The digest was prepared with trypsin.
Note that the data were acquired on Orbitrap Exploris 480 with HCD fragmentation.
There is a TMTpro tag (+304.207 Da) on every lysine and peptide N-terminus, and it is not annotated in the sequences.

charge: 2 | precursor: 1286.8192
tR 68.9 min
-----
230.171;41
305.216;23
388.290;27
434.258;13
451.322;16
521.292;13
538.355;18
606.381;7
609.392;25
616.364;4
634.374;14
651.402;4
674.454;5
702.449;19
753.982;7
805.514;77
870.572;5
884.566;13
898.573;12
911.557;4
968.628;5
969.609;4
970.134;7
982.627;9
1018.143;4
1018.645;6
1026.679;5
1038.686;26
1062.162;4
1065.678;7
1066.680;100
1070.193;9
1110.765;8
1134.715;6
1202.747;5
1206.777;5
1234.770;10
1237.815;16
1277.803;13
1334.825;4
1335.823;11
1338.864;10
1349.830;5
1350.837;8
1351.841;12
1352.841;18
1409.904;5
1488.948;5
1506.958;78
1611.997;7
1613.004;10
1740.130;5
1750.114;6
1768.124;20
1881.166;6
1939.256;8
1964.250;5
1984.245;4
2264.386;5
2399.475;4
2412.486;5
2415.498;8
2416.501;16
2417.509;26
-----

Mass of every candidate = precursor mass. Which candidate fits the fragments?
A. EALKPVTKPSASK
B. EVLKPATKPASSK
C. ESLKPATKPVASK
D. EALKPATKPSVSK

Pick C, ESLKPATKPVASK.

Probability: 0.99
What each peak is: whole tag = 305.216, b1 = 434.258, y1 = 451.322, b2 = 521.292, y2 = 538.355, a3 = 606.381, y3 = 609.392, b3-H2O = 616.364, b3 = 634.374, KPAT internal = 702.449, y9++ = 753.982, y5 = 805.514, b8++ = 884.566, PATKPV internal = 898.573, y10++ = 970.134, b10++ = 982.627, b11++ = 1018.143, b11++ isotope = 1018.645, y11++ = 1026.679, a4 = 1038.686, b4 = 1066.680, y12++ = 1070.193, a6 = 1206.777, b6 = 1234.770, y6 = 1237.815, p-H2O++ = 1277.803, b7 = 1335.823, y7 = 1338.864, y8 = 1409.904, y9-H2O = 1488.948, y9 = 1506.958, a8 = 1740.130, b8-H2O = 1750.114, b8 = 1768.124, y10 = 1939.256, b10 = 1964.250